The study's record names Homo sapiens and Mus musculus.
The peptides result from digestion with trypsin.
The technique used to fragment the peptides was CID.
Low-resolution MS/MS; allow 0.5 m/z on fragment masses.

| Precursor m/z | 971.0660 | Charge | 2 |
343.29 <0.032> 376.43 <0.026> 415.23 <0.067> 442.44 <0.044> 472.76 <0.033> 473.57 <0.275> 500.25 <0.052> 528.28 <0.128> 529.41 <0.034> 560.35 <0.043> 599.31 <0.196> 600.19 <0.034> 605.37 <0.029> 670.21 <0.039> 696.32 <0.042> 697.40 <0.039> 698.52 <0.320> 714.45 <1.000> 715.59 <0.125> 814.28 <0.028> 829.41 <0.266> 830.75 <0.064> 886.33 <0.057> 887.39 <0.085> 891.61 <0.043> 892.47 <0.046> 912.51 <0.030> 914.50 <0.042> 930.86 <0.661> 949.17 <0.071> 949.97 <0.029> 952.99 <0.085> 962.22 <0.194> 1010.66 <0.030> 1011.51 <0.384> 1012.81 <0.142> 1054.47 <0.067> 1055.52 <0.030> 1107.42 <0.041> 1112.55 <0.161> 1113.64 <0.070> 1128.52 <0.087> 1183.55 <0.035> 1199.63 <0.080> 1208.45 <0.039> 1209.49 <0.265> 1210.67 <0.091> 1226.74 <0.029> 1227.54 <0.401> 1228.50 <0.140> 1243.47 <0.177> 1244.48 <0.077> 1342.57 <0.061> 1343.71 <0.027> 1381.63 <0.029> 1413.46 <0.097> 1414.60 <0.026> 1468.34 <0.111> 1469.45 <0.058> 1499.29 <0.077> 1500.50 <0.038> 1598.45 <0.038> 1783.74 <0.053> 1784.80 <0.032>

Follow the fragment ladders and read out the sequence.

Taking the precursor at m/z 971.0660 with its charge of 2+, we get a neutral mass of 1940.117 Da.

y series from the C-terminal end, starting value H2O + H+ (19.018):
y1 376.43: +357.41 = K(+229.16)
y3 560.35: +183.92 = a gap consistent with A + L/I, or P + S
y5 714.45: +154.10 = a gap consistent with G + P
y7 914.50: +200.05 = a gap consistent with A + E, or L/I + S, or T + V
y8 1011.51: +97.01 = P
y9 1112.55: +101.04 = T
y10 1243.47: +130.92 = M
y11 1342.57: +99.10 = V
y12 1413.46: +70.89 = A
Beyond the last y ion, up to the whole peptide (MH+): 527.66 = residues not identified by this step

Beginning at a proton (1.007), read the b ions from the N-terminus:
b2 415.23: +414.22 = a gap consistent with A + N, or G + Q, after taking off the terminal +229.16
b3 528.28: +113.05 = L/I
b4 599.31: +71.03 = A
b5 698.52: +99.21 = V
b6 829.41: +130.89 = M
b 1128.52: +299.11 = a gap consistent with L/I + W
b 1227.54: +99.02 = V
b 1381.63: +154.09 = a gap consistent with G + P
Whole peptide (MH+, less water) minus the last b ion: 541.48 = residues not identified by this step

Given the precursor mass, the b ion at 1128.52 and the y ion at 914.50 break bonds that are 100.89 apart: T

Result: [gap 414.22]LAVMTPTV[gap 154.09][gap 183.92]K[+229.1629], incomplete where a mass is shown. Each L may be isoleucine.

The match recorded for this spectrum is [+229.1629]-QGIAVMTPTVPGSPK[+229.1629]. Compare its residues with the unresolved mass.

414.22 Da is [+229.1629]-QG, whose residues add up to 414.243.
154.09 Da is PG, whose residues add up to 154.074.
183.92 Da is SP, whose residues add up to 184.085.
Total: 1940.117 Da calculated, 1940.117 Da from the precursor.

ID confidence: firm
Ion assignments: y5 at 714.45, b10 at 1227.54, y8 at 1011.51, b5 at 698.52, b6 at 829.41, b10-18 at 1209.49, b4 at 599.31, precursor-18^2 at 962.22, y10 at 1243.47, y9 at 1112.55, b10 M+1 at 1228.50, b3 at 528.28, y5 M+1 at 715.59, y12 at 1413.46, b9 at 1128.52, a10 at 1199.63, y10 M+1 at 1244.48, y9 M+1 at 1113.64, b2 at 415.23, y11 at 1342.57, a3 at 500.25, y3 at 560.35, y5-18 at 696.32, y7 at 914.50, b3 M+1 at 529.41, b8-17 at 1010.66, b7-18 at 912.51, b12 at 1381.63, y11 M+1 at 1343.71, y1 at 376.43, y12 M+1 at 1414.60